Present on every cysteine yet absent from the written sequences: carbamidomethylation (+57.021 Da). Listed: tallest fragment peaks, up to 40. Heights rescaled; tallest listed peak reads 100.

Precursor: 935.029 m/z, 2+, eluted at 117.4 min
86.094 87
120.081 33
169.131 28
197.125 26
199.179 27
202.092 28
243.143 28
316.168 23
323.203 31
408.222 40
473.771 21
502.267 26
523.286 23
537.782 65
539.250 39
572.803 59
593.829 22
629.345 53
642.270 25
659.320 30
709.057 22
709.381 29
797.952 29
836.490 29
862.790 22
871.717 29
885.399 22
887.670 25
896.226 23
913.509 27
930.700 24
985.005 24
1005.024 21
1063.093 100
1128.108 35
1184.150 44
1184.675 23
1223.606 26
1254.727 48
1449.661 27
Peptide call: unknown

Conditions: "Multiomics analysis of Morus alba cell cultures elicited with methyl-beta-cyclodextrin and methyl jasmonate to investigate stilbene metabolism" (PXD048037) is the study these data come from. Sample from Morus alba. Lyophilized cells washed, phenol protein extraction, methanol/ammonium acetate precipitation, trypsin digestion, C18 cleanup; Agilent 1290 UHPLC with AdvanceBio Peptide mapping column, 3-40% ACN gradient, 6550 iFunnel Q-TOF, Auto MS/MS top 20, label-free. The sample: material: suspension culture cells; extract: total protein, phenol extraction, tryptic digest. Enzyme: trypsin. Which instrument and fragmentation? 6550 iFunnel Q-TOF LC/MS and CID.